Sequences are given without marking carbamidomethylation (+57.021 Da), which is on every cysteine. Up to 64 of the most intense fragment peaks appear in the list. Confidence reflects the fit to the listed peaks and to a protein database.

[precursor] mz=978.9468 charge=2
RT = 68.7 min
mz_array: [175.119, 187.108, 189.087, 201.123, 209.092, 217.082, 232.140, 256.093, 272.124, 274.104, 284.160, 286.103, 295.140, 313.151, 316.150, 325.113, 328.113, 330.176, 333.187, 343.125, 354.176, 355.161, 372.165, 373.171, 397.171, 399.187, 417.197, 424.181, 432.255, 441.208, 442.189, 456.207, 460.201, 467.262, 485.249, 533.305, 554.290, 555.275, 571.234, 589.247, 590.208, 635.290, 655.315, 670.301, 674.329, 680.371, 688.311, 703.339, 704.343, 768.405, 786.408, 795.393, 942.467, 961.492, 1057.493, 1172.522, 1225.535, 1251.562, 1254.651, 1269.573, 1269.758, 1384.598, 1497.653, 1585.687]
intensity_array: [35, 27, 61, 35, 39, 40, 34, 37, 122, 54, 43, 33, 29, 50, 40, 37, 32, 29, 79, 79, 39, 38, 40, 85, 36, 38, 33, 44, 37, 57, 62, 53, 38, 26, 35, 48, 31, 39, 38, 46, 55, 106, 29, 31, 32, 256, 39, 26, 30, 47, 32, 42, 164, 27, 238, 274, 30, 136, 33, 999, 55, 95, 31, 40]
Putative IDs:
  VGDTSLDPN[+0.9840]DFDFTVTGR | 0.99
PTMs: deamidation on N9
Molecular formula: C84H125N21O33
Calculated mass: 1955.8749 Da
Intensity explained: 73%
Bonds covered: 15 of 17
Protein: Methyl-CpG-binding protein 2 (MECP2, P51608)
Position in protein: 145-162
Organism: Homo sapiens
Neutral mass: 1955.879 Da
Fragment annotation:
175.119	y1
189.087	int. TS
201.123	int. SL
217.082	int. DT
232.140	y2
256.093	int. GDT-18
272.124	b3
274.104	int. GDT
316.150	int. SLD
328.113	int. DPN[+0.9840]
333.187	y3
355.161	b4-18
373.171	b4
417.197	int. DTSL
432.255	y4
442.189	b5-18
460.201	b5
533.305	y5
555.275	b6-18
590.208	int. PN[+0.9840]DFD
635.290	y11^2+
670.301	b7-18
680.371	y6
688.311	b7
795.393	y7
942.467	y8
1057.493	y9
1172.522	y10
1251.562	y11-18
1269.573	y11
1384.598	y12

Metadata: Organism of origin: Homo sapiens. The sample: clinical group: histologically normal; time: adult; material: B cells; extract: basic reversed-phase peptide fractionation; method: basic reversed-phase fractionation, LTQ Orbitrap Elite; fraction: 02. Digestion protease: trypsin. The method of fragmentation was HCD.